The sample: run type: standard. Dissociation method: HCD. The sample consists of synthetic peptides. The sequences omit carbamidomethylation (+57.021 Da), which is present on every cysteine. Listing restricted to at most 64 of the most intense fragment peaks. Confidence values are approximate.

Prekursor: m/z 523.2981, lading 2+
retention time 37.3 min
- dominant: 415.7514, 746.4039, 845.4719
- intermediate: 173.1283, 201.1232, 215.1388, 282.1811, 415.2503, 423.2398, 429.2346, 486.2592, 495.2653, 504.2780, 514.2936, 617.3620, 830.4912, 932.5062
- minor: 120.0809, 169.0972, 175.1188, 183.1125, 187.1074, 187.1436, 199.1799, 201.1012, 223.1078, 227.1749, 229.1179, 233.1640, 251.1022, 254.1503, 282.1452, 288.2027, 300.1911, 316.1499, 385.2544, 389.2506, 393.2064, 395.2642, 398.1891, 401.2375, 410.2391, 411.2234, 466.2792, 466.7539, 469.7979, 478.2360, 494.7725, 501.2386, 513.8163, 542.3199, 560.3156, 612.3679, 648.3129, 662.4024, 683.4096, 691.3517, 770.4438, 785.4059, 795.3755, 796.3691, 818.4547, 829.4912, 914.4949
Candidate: LSVEIDTLR - firm
Modifications: none | Molecular formula: C45H80N12O16 | Monoisotopic mass: 1044.5815 Da | Matched intensity: 63% | Measured neutral mass: 1044.582 Da | Residues the ladder does not order: none
Identified fragments: 169.0972 int(SV-H2O), 173.1283 a2, 175.1188 y1, 183.1125 b2-H2O, 187.1074 int(SV), 187.1436 int(TL-CO), 201.1232 b2, 215.1388 int(TL), 229.1179 int(VE), 282.1811 b3-H2O, 288.2027 y2, 300.1911 b3, 316.1499 int(SVE), 389.2506 y3, 401.2375 a4, 411.2234 b4-H2O, 423.2398 y7++, 429.2346 b4, 466.7539 y8++, 504.2780 y4, 514.2936 precursor-H2O++, 542.3199 b5, 617.3620 y5, 746.4039 y6, 845.4719 y7, 914.4949 y8-H2O, 932.5062 y8